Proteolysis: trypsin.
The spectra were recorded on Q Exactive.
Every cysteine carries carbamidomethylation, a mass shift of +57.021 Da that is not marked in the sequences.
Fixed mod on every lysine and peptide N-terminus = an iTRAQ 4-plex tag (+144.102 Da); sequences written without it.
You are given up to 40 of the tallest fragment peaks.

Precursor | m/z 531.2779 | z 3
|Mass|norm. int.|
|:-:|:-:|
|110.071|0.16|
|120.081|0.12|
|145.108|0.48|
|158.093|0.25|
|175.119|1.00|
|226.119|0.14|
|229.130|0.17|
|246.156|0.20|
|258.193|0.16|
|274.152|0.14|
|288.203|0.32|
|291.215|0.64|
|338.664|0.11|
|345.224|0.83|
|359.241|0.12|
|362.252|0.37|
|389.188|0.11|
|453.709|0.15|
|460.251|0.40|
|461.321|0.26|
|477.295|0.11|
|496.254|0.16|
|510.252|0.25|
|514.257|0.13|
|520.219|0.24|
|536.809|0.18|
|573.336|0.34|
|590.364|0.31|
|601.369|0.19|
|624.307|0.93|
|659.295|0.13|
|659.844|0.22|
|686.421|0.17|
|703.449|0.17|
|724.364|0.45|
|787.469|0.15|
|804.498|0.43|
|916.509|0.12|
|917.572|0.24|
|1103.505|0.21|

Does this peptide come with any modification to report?
Nope.

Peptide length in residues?
It contains 12 residues.

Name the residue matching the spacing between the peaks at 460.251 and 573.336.
The distance between the peaks is 113.085, which fits the residue mass of leucine or isoleucine (L/I), 113.084.

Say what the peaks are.
mz,ion
175.119,y_1 +R
246.156,y_2 +A
345.224,y_3 +V
460.251,y_4 +D
573.336,y_5 +I
686.421,y_6 +L
787.469,y_7 +T
916.509,y_8 +E
536.809,y_9++ +R
659.844,y_11++ +MD
274.152,b_1 +E
520.219,b_3 +MD
338.664,b_4++ +R
453.709,b_6++ +ET
510.252,b_7++ +L
624.307,b_9++ +ID
158.093,y_1-NH3
229.130,y_2-NH3
659.295,b_4-NH3
145.108,tag ion

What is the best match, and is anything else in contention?
EMDRETLIDVAR
Probability: 0.99

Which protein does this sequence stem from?
T-complex protein 1 subunit zeta (Cct6a, P80317), residues 142 to 153.

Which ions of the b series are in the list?
b1, b3, b4, b6, b7 and b9.

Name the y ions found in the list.
y1, y2, y3, y4, y5, y6, y7, y8, y9 and y11.